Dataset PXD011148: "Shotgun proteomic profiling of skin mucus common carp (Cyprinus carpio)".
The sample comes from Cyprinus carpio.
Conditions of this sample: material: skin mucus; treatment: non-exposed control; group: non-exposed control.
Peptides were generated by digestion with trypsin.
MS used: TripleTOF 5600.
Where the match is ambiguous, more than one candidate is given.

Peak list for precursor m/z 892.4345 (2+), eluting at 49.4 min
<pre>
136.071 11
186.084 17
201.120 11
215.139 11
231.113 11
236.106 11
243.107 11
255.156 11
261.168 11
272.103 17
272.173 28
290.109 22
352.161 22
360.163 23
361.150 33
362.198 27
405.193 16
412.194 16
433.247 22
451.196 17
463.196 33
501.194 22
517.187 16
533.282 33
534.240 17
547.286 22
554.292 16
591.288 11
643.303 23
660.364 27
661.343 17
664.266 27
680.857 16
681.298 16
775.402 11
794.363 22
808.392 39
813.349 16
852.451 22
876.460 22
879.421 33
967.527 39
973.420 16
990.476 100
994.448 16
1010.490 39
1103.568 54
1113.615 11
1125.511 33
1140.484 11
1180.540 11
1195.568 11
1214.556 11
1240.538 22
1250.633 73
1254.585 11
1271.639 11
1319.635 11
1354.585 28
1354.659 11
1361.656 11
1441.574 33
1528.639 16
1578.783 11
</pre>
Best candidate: ANGYQFINTDLNAGTGK - 0.99
Modifications: none; Molecular formula: C77H118N22O27; Precursor error: +0.4 ppm; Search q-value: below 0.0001; Source protein: Uncharacterized protein LOC109053368 (LOC109053368, A0A9Q9V020); Position in protein: 24-40; Taxon: Cyprinus carpio; Neutral mass: 1782.854 Da; Order not shown by the fragments: A1-N2, Y4-Q5, N8-T9, G14-K17
Fragment assignments:
362.198,y4
433.247,y5
547.286,y6
660.364,y7
775.402,y8
990.476,y10
1103.568,y11
1250.633,y12
186.084,b2
243.107,b3
534.240,b5
681.298,b6
1361.656,y13-NH3
680.857,y13-H2O²⁺
664.266,b6-NH3